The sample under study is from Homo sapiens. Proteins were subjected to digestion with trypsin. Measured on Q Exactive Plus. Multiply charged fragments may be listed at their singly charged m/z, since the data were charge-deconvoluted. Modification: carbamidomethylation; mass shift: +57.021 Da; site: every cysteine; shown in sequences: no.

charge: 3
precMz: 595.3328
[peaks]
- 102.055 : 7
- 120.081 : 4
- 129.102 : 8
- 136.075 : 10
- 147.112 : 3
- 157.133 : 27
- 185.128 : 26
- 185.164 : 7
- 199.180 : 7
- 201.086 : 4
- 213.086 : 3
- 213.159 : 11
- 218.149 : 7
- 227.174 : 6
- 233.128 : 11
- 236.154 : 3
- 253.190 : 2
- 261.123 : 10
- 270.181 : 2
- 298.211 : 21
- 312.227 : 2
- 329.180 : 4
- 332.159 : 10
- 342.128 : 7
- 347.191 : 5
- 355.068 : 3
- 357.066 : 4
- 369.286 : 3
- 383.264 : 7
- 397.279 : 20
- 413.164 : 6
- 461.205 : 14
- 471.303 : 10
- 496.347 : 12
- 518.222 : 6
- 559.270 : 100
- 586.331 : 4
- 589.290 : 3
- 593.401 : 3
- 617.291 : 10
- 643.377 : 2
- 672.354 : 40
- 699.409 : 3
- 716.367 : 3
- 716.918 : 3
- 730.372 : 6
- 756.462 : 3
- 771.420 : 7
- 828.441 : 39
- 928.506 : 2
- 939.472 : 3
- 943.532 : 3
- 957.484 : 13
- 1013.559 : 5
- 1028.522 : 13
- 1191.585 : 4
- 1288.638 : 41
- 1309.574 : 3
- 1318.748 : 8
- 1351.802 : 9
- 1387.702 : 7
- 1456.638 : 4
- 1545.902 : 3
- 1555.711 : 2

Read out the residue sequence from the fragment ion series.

The precursor m/z of 595.3328 at charge 3+ translates to a neutral mass of 1782.977 Da.

Reading from the C-terminal end, the y series starts at water plus a proton (19.018):
y1 147.112: +128.094 = K
y2 218.149: +71.037 = A
y3 347.191: +129.042 = E
y5 559.270: +212.079 = a gap that may be D + P (this step gives no order)
y6 672.354: +113.084 = L/I
y7 771.420: +99.066 = V
y8 828.441: +57.021 = G
y9 957.484: +129.043 = E
y10 1028.522: +71.038 = A
y11 1191.585: +163.063 = Y
y12 1288.638: +97.053 = P
y13 1387.702: +99.064 = V
How far from the last y ion to MH+? 396.28 = an open gap

Stepping through the b ions from the N-terminus, beginning from a proton (1.007):
b2 185.128: +184.121 = a gap that may be A + L/I (this step gives no order)
b3 298.211: +113.083 = L/I
b4 397.279: +99.068 = V
b5 496.347: +99.068 = V
b6 593.401: +97.054 = P
b7 756.462: +163.061 = Y
b? 1013.559: +257.097 = a gap that may be A + W, or C(+57.02) + P, or E + Q (this step gives no order)

Result: (184.121 Da)LVVPYAEGVL(212.079 Da)EAK, incomplete where a mass is shown. I and L are not distinguished.

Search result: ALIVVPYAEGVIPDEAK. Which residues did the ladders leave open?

AL accounts for the 184.121 gap (calc. 184.121).
PD accounts for the 212.079 gap (calc. 212.080).
Peptide mass: 1782.977 Da (calculated).

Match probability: 99%
Fragment ions: 559.270 = y5, 1288.638 = y12, 672.354 = y6, 828.441 = y8, 157.133 = a2, 185.128 = b2, 298.211 = b3, 397.279 = b4, 461.205 = PYAE internal, 1028.522 = y10, 957.484 = y9, 496.347 = b5, 233.128 = PY-CO internal, 213.159 = IV internal, 261.123 = PY internal, 617.291 = PYAEGV internal, 136.075 = imm. Y, 332.159 = PYA internal, 129.102 = y1-H2O, 771.420 = y7, 185.164 = IV-CO internal, 342.128 = PDE internal, 218.149 = y2, 1387.702 = y13, 102.055 = imm. E, 199.180 = LI-CO internal, 518.222 = PYAEG internal, 227.174 = LI internal, 413.164 = PDEA internal, 1013.559 = b10, 347.191 = y3, 329.180 = y3-H2O, 1191.585 = y11, 201.086 = AE internal, 593.401 = b6, 147.112 = y1, 939.472 = y9-H2O, 213.086 = PD internal, 756.462 = b7, 369.286 = a4, 312.227 = IVV internal, 270.181 = GVI internal